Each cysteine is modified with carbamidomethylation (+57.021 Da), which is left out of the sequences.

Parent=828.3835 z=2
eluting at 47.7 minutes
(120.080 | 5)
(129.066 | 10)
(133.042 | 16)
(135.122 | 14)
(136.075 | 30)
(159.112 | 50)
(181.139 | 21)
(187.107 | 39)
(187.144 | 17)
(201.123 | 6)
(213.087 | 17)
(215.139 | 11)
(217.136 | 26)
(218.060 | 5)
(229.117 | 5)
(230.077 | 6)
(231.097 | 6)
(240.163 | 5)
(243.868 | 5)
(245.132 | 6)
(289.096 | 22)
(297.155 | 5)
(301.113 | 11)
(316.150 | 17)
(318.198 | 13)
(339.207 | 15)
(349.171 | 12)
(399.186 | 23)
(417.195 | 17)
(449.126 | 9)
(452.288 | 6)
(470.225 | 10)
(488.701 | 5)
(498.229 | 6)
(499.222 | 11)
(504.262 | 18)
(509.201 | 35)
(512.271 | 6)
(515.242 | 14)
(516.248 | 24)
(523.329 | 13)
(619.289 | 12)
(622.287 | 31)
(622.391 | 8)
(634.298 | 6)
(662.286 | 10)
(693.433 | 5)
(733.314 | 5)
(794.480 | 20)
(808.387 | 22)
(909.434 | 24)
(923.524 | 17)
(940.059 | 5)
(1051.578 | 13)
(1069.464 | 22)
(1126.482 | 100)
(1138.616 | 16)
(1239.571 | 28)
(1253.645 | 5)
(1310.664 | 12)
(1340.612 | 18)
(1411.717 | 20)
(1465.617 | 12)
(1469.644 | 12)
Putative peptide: SVETLGCTSVICSDK
How sure: 0.99
Elemental formula: C66H114N18O27S2
Calculated monoisotopic mass: 1654.7542 Da
Error: -1.1 ppm
Intensity explained: 53%
Measured neutral mass: 1654.752 Da
Peak labels:
(120.080 | 5) = n/a
(129.066 | 10) = n/a
(133.042 | 16) = imm. C(cam)
(135.122 | 14) = n/a
(136.075 | 30) = n/a
(159.112 | 50) = a_2
(181.139 | 21) = n/a
(187.107 | 39) = b_2
(187.144 | 17) = int(TL-CO)
(201.123 | 6) = int(VE-CO)
(213.087 | 17) = int(ET-H2O)
(215.139 | 11) = int(TL)
(217.136 | 26) = n/a
(218.060 | 5) = int(GC)
(229.117 | 5) = int(VE)
(230.077 | 6) = n/a
(231.097 | 6) = int(ET)
(240.163 | 5) = n/a
(243.868 | 5) = n/a
(245.132 | 6) = n/a
(289.096 | 22) = n/a
(297.155 | 5) = n/a
(301.113 | 11) = n/a
(316.150 | 17) = b_3
(318.198 | 13) = n/a
(339.207 | 15) = n/a
(349.171 | 12) = y_3
(399.186 | 23) = b_4-H2O
(417.195 | 17) = b_4
(449.126 | 9) = n/a
(452.288 | 6) = n/a
(470.225 | 10) = n/a
(488.701 | 5) = n/a
(498.229 | 6) = n/a
(499.222 | 11) = n/a
(504.262 | 18) = n/a
(509.201 | 35) = y_4
(512.271 | 6) = b_5-H2O
(515.242 | 14) = n/a
(516.248 | 24) = n/a
(523.329 | 13) = n/a
(619.289 | 12) = n/a
(622.287 | 31) = y_5
(622.391 | 8) = n/a
(634.298 | 6) = n/a
(662.286 | 10) = n/a
(693.433 | 5) = n/a
(733.314 | 5) = n/a
(794.480 | 20) = n/a
(808.387 | 22) = y_7
(909.434 | 24) = y_8
(923.524 | 17) = n/a
(940.059 | 5) = n/a
(1051.578 | 13) = n/a
(1069.464 | 22) = y_9
(1126.482 | 100) = y_10
(1138.616 | 16) = n/a
(1239.571 | 28) = y_11
(1253.645 | 5) = n/a
(1310.664 | 12) = n/a
(1340.612 | 18) = y_12
(1411.717 | 20) = n/a
(1465.617 | 12) = n/a
(1469.644 | 12) = y_13

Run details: Taxon: Homo sapiens. Recorded for this sample: strain: HCA2-hTert; material: primary fibroblasts; genotype: ATG7 knockout; treatment: heavy SILAC labeling (13C6 Arg, 13C6 Lys); time: 6 days of labeling; medium: SILAC MEM with 15% dialyzed FBS; setting: confluent quiescent culture. The data were collected using HCD fragmentation.